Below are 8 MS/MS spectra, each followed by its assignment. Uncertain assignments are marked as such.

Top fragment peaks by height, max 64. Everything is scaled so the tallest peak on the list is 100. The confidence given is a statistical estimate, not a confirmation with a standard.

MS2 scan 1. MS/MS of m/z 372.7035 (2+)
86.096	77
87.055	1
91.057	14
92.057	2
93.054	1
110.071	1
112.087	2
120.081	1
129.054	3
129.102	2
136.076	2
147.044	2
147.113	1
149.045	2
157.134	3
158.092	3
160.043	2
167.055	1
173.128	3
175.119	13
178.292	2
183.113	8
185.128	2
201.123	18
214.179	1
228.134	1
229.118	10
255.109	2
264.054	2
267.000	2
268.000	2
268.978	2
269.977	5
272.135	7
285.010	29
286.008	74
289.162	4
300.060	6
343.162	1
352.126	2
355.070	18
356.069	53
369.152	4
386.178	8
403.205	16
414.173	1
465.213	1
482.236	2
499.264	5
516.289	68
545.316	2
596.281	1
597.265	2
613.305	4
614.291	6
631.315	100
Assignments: 175.119 y1 | 289.162 y3 | 516.289 y5 | 631.315 y6 | 229.118 b2 | 158.092 y1-NH3 | 272.135 y3-NH3 | 499.264 y5-NH3 | 613.305 y6-H2O | 614.291 y6-NH3 | 201.123 a2 | 228.134 internal VQ | 343.162 internal DVQ | 86.096 L/I immonium | 112.087 R-NH3 immonium
Plausible peptides:
  IDVQGGR | favoured, 80%

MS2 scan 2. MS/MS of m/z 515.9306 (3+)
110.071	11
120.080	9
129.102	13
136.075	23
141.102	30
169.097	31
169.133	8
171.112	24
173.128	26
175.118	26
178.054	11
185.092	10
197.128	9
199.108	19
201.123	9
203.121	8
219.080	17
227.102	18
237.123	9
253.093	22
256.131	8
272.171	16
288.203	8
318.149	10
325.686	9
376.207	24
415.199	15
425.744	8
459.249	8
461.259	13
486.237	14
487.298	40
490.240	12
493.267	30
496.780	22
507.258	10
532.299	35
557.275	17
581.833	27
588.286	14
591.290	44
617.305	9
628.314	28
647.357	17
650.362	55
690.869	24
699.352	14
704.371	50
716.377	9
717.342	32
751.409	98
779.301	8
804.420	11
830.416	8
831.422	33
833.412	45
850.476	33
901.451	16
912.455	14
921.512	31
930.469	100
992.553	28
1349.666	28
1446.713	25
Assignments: 175.118 y1 | 459.249 y3 | 588.286 y4 | 717.342 y5 | 830.416 y6 | 901.451 y7 | 1349.666 y11 | 1446.713 y12 | 197.128 b2 | 716.377 b7 | 169.133 a2 | 110.071 H immonium | 120.080 F immonium
Plausible peptides:
  VPHDPVALEEHFR | probable, 90%
Mass error: -2.3 ppm
Bonds covered: 8 of 12

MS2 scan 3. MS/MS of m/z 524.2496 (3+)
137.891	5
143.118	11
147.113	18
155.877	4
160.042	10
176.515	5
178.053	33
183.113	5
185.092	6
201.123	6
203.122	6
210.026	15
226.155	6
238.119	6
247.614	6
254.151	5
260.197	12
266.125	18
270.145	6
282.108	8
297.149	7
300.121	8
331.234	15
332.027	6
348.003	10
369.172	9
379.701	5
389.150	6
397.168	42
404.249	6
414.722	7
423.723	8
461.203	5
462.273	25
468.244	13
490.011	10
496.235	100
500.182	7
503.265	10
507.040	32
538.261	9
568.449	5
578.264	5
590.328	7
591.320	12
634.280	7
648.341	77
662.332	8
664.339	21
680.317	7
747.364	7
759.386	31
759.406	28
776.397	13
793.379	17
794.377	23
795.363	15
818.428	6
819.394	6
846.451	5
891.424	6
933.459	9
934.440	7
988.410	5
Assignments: 147.113 y1 | 260.197 y2 | 331.234 y3 | 462.273 y4 | 591.320 y5 | 648.341 y6 | 776.397 y7 | 891.424 y8 | 538.261 y10^2 | 266.125 b3 | 397.168 b4 | 496.235 b5 | 297.149 b6^2 | 680.317 b7 | 379.701 y7-H2O^2 | 369.172 a4 | 185.092 internal PS | 282.108 internal PSD-H2O | 300.121 internal PSD | 389.150 internal GEMA
Plausible peptides:
  AGHMVPSDQGEMALK | secure, 99%
Mass error: -0.6 ppm
Bonds covered: 12 of 14

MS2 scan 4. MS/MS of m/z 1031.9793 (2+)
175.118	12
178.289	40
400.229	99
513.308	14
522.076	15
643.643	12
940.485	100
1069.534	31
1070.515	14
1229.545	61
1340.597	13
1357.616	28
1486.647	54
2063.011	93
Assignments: 175.118 y1 | 400.229 y3 | 513.308 y4 | 940.485 y8 | 1069.534 y9 | 1229.545 y10 | 1357.616 y11 | 1486.647 y12 | 1340.597 y11-NH3
Plausible peptides:
  LSVNYEQC(+57.02)EPNSELPQR | secure, 99%
Mass error: +0.7 ppm
Bonds covered: 8 of 16

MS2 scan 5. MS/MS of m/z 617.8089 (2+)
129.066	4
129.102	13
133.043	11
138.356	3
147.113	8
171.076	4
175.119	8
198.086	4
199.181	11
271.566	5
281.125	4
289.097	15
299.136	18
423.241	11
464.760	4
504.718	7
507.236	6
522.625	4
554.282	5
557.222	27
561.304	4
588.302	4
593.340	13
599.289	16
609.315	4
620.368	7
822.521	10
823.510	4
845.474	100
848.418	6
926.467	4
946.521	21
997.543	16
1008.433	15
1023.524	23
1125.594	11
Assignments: 147.113 y1 | 620.368 y6 | 845.474 y8 | 423.241 y8^2 | 946.521 y9 | 129.066 b2 | 289.097 b3 | 129.102 y1-H2O | 464.760 y9-H2O^2 | 133.043 C(cam) immonium
Plausible peptides:
  AGC(+57.02)TPQSSSLVK | probable, 90%
Mass error: +0.7 ppm
Bonds covered: 5 of 11

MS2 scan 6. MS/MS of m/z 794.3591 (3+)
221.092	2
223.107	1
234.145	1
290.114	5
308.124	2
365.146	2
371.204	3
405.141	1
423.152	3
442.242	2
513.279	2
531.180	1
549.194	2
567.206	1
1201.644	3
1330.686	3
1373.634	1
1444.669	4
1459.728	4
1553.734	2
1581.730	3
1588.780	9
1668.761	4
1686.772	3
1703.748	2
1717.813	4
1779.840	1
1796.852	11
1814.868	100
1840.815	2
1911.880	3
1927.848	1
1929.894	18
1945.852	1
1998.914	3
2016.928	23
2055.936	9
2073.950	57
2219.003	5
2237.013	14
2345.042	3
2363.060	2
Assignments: 234.145 y2 | 371.204 y3 | 442.242 y4 | 513.279 y5 | 1201.644 y10 | 1330.686 y11 | 1459.728 y12 | 1588.780 y13 | 1717.813 y14 | 1814.868 y15 | 1929.894 y16 | 2016.928 y17 | 2073.950 y18 | 2237.013 y19 | 308.124 b3 | 365.146 b4 | 567.206 b6 | 1796.852 y15-H2O | 1911.880 y16-H2O | 1998.914 y17-H2O | 2055.936 y18-H2O | 2219.003 y19-H2O | 290.114 b3-H2O | 549.194 b6-H2O | 221.092 internal YG | 423.152 internal YGSD
Plausible peptides:
  GSYGSDPEEEEYRQQLAAHSK | secure, 99%
Mass error: -0.5 ppm
Bonds covered: 14 of 20

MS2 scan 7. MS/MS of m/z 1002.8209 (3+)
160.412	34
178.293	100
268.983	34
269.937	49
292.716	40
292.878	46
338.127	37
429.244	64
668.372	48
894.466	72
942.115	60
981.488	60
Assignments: 429.244 y4 | 668.372 y7 | 894.466 y9 | 981.488 y10
Plausible peptides:
  LSVGEQPDVAHDPYEFLQSPEPAAPAKN | uncertain, 60%

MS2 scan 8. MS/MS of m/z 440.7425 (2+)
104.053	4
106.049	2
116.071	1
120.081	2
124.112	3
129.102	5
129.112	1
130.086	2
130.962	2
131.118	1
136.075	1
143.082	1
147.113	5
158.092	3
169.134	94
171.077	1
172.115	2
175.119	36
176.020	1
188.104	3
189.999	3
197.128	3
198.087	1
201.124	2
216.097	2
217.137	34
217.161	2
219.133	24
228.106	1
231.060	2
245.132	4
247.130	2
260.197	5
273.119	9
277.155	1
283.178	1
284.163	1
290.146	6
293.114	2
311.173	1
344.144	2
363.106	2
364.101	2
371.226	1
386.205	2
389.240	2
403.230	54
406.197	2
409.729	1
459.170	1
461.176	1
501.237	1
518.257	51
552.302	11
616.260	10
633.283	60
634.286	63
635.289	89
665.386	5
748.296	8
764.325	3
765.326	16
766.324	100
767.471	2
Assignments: 147.113 y1 | 260.197 y2 | 389.240 y3 | 552.302 y4 | 665.386 y5 | 216.097 b2 | 129.102 y1-H2O | 130.086 y1-NH3 | 371.226 y3-H2O | 198.087 b2-H2O | 311.173 b3-H2O | 188.104 a2 | 136.075 Y immonium
Plausible peptides:
  NTIYEIK | probable, 90%
Mass error: +0.3 ppm
Bonds covered: 5 of 6

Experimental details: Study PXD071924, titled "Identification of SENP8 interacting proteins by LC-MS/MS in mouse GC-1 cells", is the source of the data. The analysed material came from Mus musculus. The study asks which proteins interact with the deneddylase SENP8 in the mouse spermatogonial cell line GC-1. Flag-tagged SENP8 was overexpressed and pulled down with anti-Flag beads, and the pull-down was compared with a negative control pull-down by label-free LC-MS/MS. The protease used was trypsin. Data acquired on Orbitrap Fusion Lumos. Peaks come from MaxQuant's processed lists, in which most multiply charged fragments are given as 1+.